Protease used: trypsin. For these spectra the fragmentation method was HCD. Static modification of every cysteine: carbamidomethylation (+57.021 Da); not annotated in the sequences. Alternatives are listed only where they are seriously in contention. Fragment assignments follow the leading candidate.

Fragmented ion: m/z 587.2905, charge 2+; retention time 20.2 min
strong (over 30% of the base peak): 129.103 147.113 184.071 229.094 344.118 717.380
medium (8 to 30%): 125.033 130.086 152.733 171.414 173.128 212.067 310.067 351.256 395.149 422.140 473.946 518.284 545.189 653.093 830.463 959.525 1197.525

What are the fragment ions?
147.113	y1 +K
518.284	y4 +EEI
717.380	y6 +AQ
830.463	y7 +I
229.094	b2 +NN
344.118	b3 +D
129.103	y1-H2O
130.086	y1-NH3
212.067	b2-NH3

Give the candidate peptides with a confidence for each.
NNDIAQEEIK, probability 99%

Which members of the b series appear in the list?
b2 and b3.

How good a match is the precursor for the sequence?
Against the calculated m/z of 587.2909, the error is -0.8 ppm.

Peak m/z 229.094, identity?
m/z 229.094 is labelled b2, which refers to the first 2 residues (NN), charge 1+.

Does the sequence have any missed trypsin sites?
Missed cleavages: none.